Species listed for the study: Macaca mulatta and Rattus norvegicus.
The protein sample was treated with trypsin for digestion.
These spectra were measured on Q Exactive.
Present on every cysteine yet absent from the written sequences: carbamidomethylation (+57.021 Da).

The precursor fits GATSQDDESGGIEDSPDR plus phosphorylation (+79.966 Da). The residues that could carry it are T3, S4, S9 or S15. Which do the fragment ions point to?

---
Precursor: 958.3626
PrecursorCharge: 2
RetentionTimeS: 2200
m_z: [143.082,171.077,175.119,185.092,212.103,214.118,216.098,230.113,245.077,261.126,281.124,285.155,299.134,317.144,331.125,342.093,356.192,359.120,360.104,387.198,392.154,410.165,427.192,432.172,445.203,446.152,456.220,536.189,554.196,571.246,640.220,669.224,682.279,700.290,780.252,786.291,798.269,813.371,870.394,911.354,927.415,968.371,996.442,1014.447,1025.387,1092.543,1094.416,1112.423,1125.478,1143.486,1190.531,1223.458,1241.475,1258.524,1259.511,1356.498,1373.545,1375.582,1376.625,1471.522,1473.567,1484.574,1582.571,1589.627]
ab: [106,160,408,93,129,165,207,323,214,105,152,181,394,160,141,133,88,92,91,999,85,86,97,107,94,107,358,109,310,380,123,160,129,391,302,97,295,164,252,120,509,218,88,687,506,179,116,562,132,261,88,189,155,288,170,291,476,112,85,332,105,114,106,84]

The modification is located at S15, i.e. GATSQDDESGGIEDS[+79.9663]PDR. What is seen for y(4) at 554.196, y(6) at 798.269 and y(9) at 1025.387 fits S15 and does not fit S9. A fit to y(9) at 1025.387, y(10) at 1112.423 and y(13) at 1471.522 is obtained with S15 and not with S4. Ion evidence (y(9) at 1025.387, y(10) at 1112.423 and y(13) at 1471.522) fits S15, not T3.

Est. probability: 0.99
Peak identities: y(1) (175.12), y(3) (387.20), y(4) (554.20), y(5) (669.22), y(6) (798.27), y(7) (911.35), y(8) (968.37), y(9) (1025.39), y(10) (1112.42), y(11) (1241.48), y(12) (1356.50), y(13) (1471.52), b(3) (230.11), b(4) (317.14), b(5) (445.20), y(4)-H3PO4 (456.22), y(4)-H2O (536.19), y(5)-H3PO4 (571.25), y(6)-H3PO4 (700.29), y(6)-H2O (780.25), y(7)-H3PO4 (813.37), y(8)-H3PO4 (870.39), y(9)-H3PO4 (927.42), y(10)-H3PO4 (1014.45), y(10)-H2O (1094.42), y(11)-H3PO4 (1143.49), y(11)-H2O (1223.46), y(12)-H3PO4 (1258.52), y(13)-H3PO4 (1373.55), b(3)-H2O (212.10), b(4)-H2O (299.13), b(5)-H2O (427.19), b(8)-H2O (786.29), internal SQ (216.10), internal DE (245.08), internal SQD (331.13), internal DDE-H2O (342.09), internal QDD (359.12), internal DDE (360.10), internal TSQD (432.17), internal SQDD (446.15)